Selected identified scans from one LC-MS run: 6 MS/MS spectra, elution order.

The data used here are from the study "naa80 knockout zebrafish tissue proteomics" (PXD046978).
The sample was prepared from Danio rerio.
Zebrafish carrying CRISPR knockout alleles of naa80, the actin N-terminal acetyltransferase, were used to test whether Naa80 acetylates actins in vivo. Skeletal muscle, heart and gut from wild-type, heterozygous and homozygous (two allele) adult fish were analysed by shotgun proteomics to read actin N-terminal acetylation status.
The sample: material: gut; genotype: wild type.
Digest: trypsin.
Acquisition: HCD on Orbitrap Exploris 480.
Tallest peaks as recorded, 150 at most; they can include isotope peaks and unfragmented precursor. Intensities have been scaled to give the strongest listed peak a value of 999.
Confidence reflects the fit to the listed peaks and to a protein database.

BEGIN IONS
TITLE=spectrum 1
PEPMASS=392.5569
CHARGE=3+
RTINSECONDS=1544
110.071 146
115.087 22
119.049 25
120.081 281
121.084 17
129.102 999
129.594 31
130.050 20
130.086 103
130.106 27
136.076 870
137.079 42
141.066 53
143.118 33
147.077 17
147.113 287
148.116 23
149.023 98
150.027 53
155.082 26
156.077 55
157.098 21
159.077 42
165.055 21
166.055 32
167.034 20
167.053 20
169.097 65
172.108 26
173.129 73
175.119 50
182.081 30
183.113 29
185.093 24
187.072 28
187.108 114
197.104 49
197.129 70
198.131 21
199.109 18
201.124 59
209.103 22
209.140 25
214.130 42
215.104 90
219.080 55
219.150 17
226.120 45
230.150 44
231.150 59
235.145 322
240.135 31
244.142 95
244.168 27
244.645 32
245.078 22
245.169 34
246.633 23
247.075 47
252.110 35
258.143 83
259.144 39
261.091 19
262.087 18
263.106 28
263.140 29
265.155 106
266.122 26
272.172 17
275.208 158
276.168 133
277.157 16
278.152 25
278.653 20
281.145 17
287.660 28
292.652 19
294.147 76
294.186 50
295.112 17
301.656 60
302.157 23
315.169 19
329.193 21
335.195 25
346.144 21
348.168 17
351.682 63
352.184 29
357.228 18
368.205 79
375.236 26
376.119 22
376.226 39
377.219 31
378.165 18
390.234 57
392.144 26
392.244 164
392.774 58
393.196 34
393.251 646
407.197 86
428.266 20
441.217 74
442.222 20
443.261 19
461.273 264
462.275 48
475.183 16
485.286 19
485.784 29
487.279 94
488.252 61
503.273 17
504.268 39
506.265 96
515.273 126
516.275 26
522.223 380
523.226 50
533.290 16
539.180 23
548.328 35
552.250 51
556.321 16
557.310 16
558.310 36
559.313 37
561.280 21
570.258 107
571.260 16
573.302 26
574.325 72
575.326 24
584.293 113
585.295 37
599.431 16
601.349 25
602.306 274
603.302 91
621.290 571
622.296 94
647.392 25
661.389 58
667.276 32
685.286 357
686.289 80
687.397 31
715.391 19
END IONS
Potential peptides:
1. GRPGFSIADKK - 0.99
Calculated mass: 1174.6459 Da | Observed mass: 1174.649 Da | Termini: one end was not made by the enzyme | Residues the ladder does not order: G1-R2, P3-G4
Peak assignments: 120.081 = imm. F, 121.084 = imm. F M+1, 129.102 = y1-H2O, 129.594 = y2-NH3 2+, 130.086 = y1-NH3, 147.113 = y1, 148.116 = y1 M+1, 187.108 = y3-NH3 2+, 197.104 = b2-NH3, 214.130 = b2, 258.143 = b5 2+, 275.208 = y2, 292.652 = b6-H2O 2+, 301.656 = b6 2+, 302.157 = b6 2+ M+1, 315.169 = internal ADK, 368.205 = b4, 390.234 = y3, 443.261 = y4-H2O, 461.273 = y4, 462.275 = y4 M+1, 487.279 = a5, 515.273 = b5, 516.275 = b5 M+1, 573.302 = internal PGFSIA, 584.293 = b6-H2O, 585.295 = b6-H2O M+1, 602.306 = b6, 661.389 = y6, 687.397 = a7, 715.391 = b7

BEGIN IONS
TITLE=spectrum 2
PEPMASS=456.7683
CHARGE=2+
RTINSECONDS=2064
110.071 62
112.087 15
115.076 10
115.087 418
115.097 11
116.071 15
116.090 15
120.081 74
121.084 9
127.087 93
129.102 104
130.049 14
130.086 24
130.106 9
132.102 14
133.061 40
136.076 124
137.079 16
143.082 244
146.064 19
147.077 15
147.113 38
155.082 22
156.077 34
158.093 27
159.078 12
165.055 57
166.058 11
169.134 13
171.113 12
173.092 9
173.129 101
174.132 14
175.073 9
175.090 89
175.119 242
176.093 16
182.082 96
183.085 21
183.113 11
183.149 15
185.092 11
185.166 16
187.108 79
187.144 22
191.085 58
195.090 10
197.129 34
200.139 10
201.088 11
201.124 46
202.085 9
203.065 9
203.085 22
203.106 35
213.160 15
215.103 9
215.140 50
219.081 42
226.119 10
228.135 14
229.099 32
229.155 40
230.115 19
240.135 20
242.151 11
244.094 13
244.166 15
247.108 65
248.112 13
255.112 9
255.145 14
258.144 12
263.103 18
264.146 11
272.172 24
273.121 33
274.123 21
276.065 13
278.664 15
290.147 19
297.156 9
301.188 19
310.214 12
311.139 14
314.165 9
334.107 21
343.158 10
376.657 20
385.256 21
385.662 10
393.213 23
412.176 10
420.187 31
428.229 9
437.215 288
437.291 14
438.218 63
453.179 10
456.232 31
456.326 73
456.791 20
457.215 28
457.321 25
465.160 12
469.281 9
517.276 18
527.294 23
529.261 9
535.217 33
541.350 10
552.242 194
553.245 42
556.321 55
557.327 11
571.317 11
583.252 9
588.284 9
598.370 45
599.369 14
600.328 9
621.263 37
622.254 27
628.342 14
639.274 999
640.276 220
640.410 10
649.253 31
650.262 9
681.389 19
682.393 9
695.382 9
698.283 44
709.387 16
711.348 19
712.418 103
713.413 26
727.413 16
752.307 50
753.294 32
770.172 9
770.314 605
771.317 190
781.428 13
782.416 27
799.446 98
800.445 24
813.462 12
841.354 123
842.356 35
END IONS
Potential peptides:
1. ISNGGVLPR - 0.85
2. none of these - 0.15
Calculated mass: 911.5189 Da | Observed mass: 911.522 Da | Termini: one end was not made by the enzyme | Residues the ladder does not order: G5-V6
Peak assignments: 112.087 = imm. R-NH3, 158.093 = y1-NH3, 173.129 = a2, 174.132 = a2 M+1, 175.119 = y1, 183.113 = b2-H2O, 201.124 = b2, 255.145 = y2-NH3, 272.172 = y2, 297.156 = b3-H2O, 385.256 = y3, 541.350 = y5, 598.370 = y6, 599.369 = y6 M+1, 695.382 = y7-NH3, 712.418 = y7, 781.428 = y8-H2O, 782.416 = y8-NH3, 799.446 = y8, 800.445 = y8 M+1

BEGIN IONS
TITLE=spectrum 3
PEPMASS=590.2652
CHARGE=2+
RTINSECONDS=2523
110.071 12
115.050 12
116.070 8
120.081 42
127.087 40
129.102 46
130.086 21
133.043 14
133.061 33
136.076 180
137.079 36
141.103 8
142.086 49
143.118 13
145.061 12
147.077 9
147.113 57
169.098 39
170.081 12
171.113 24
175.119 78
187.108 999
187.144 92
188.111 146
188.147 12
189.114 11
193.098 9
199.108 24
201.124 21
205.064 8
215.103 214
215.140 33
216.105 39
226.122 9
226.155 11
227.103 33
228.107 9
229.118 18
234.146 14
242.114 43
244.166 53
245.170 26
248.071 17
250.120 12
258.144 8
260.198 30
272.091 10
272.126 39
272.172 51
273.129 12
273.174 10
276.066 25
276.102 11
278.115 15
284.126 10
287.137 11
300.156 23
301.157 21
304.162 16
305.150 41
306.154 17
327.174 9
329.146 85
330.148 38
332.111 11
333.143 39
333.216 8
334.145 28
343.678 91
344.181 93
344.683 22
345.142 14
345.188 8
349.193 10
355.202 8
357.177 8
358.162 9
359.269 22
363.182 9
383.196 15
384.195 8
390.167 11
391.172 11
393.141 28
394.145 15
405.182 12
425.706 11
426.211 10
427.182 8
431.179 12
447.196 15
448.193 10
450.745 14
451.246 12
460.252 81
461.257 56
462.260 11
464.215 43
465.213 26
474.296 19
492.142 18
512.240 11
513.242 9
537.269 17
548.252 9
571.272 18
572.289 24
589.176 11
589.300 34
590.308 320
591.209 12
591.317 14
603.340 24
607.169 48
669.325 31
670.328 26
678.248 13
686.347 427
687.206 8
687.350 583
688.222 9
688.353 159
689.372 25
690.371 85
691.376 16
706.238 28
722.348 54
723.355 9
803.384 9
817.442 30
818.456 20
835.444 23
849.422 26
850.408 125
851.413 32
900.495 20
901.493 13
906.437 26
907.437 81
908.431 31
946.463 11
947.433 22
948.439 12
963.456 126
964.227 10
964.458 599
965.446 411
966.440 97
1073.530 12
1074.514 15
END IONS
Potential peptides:
1. DVDC(cam)SEDVIK - 0.99
Calculated mass: 1178.5125 Da | Observed mass: 1178.516 Da | Termini: one end was not made by the enzyme | Residues the ladder does not order: D1-V2
Peak assignments: 129.102 = y1-H2O, 130.086 = y1-NH3, 133.043 = imm. C(cam), 147.113 = y1, 187.108 = a2, 188.111 = a2 M+1, 189.114 = a2 M+2, 215.103 = b2, 216.105 = b2 M+1, 260.198 = y2, 332.111 = internal SED, 359.269 = y3, 425.706 = y7 2+, 426.211 = y7 2+ M+1, 431.179 = internal SEDV, 474.296 = y4, 492.142 = internal DC(cam)SE, 603.340 = y5, 678.248 = a6, 688.222 = b6-H2O, 690.371 = y6, 691.376 = y6 M+1, 706.238 = b6, 850.408 = y7, 851.413 = y7 M+1, 947.433 = y8-H2O, 948.439 = y8-H2O M+1, 965.446 = y8

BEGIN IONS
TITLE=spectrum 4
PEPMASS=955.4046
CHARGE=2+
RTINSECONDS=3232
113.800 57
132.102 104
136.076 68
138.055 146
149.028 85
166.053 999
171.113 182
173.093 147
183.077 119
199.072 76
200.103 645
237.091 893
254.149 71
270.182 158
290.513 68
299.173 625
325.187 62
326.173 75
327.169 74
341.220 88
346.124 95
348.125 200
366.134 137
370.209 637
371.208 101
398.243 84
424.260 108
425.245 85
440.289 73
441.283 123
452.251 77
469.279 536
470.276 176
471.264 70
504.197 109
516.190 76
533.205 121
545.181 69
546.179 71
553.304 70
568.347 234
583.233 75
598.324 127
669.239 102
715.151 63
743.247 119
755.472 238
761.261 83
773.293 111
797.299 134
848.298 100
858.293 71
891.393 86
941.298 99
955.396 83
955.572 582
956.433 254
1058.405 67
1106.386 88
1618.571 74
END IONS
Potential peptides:
1. AQVAVVEGDDEQSSEEAM(ox) - 0.99
Calculated mass: 1908.7895 Da | Observed mass: 1908.795 Da | Termini: one end was not made by the enzyme | Residues the ladder does not order: A1-Q2, E7-E11, S13-E15
Peak assignments: 166.053 = y1, 171.113 = internal VA, 173.093 = y2-CH4SO, 183.077 = b2-NH3, 200.103 = b2, 237.091 = y2, 270.182 = internal VAV, 299.173 = b3, 346.124 = internal SEE, 348.125 = y3-H2O, 366.134 = y3, 370.209 = b4, 398.243 = internal QVAV, 441.283 = a5, 452.251 = b5-NH3, 469.279 = b5, 568.347 = b6, 669.239 = y6, 797.299 = y7

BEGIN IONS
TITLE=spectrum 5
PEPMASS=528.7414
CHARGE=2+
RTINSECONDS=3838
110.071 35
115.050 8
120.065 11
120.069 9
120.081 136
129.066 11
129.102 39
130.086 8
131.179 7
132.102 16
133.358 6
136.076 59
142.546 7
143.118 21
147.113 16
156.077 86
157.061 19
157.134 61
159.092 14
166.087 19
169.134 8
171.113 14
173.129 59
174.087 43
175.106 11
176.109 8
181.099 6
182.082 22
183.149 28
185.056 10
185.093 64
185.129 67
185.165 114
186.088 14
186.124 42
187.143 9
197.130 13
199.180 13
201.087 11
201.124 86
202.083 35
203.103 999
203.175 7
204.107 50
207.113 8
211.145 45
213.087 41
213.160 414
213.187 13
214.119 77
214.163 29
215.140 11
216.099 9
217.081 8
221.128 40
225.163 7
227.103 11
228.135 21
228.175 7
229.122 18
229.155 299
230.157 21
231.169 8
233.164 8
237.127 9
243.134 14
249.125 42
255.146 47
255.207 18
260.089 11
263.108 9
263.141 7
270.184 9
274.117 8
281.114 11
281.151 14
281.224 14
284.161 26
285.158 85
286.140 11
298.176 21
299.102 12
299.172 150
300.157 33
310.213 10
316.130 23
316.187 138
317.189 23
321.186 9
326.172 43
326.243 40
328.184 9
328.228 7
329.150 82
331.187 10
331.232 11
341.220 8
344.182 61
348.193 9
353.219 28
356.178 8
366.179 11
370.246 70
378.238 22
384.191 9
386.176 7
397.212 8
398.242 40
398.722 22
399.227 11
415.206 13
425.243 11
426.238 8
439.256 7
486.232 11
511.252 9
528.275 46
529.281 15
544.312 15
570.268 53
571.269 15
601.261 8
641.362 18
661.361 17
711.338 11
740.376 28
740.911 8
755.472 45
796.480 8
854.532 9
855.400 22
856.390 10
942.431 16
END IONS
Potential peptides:
1. NSDGIWEVH - 0.90
Calculated mass: 1055.4672 Da | Observed mass: 1055.468 Da | Termini: one end was not made by the enzyme | Residues the ladder does not order: G4-I5
Peak assignments: 110.071 = imm. H, 156.077 = y1, 159.092 = imm. W, 174.087 = a2, 185.056 = b2-NH3, 202.083 = b2, 255.146 = y2, 299.102 = b3-H2O, 366.179 = y3-H2O, 384.191 = y3, 570.268 = y4, 571.269 = y4 M+1, 740.376 = y6, 855.400 = y7, 942.431 = y8

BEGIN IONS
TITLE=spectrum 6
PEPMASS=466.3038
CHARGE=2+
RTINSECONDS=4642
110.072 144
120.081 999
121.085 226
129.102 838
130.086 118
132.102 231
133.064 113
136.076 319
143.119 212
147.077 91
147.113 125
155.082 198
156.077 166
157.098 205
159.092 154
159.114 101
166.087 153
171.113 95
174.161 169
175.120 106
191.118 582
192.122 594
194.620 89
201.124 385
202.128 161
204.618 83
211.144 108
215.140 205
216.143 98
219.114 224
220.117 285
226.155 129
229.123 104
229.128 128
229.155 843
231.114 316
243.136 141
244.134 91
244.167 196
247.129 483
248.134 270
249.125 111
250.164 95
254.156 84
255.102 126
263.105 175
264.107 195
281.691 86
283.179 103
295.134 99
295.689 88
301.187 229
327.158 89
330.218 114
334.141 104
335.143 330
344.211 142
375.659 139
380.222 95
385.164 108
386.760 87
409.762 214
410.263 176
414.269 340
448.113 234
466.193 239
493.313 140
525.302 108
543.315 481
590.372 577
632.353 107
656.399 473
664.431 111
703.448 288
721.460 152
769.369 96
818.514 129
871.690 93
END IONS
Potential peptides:
1. LPGPKPLPI - 0.99
Calculated mass: 930.5902 Da | Observed mass: 930.593 Da | Termini: one end was not made by the enzyme | Residues the ladder does not order: P4-K5
Peak assignments: 132.102 = y1, 211.144 = b2, 229.155 = y2, 295.689 = b6 2+, 409.762 = y8 2+, 410.263 = y8 2+ M+1, 493.313 = b5, 590.372 = b6, 664.431 = y6, 703.448 = b7, 721.460 = y7, 818.514 = y8